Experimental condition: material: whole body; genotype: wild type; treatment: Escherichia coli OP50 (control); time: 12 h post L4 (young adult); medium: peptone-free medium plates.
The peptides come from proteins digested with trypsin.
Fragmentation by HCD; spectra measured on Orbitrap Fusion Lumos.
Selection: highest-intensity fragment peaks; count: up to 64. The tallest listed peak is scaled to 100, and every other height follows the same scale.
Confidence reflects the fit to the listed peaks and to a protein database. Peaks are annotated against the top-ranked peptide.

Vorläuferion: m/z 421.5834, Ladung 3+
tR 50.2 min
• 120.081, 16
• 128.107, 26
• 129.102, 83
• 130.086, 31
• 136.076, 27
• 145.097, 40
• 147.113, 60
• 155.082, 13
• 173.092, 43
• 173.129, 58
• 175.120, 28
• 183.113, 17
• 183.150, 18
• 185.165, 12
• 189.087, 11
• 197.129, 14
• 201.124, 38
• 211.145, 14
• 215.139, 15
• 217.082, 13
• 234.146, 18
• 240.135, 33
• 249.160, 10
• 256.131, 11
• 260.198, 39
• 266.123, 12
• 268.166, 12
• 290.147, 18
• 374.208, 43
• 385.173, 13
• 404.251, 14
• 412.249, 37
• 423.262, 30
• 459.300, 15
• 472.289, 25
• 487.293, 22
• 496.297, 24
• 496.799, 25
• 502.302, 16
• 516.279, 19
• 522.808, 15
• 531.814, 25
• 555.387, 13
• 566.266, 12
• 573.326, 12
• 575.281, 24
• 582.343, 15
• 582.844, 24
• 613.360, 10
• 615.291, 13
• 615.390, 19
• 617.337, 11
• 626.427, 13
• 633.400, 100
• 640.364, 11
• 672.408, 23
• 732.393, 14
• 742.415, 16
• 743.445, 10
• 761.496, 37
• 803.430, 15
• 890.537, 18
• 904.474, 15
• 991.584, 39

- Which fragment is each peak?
  129.102 y1-18
130.086 y1-17
136.076 Imm-Y
147.113 y1
173.129 a2
183.113 b2-18
201.124 b2
260.198 y2
374.208 int. PIY
423.262 y3
487.293 y8-18^2
496.297 y8^2
496.799 y8^2 13C
502.302 int. KPIY
522.808 y9-18^2
531.814 y9^2
582.343 y10^2
633.400 y5
761.496 y6
890.537 y7
991.584 y8

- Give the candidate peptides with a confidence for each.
  - VTATEKPIYLK, almost certain, 99%

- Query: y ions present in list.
  y1, y2, y3, y5, y6, y7, y8, y9 and y10.

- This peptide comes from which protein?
  Probable UDP-N-acetylglucosamine pyrophosphorylase (C36A4.4, Q18493), residues 439 to 449.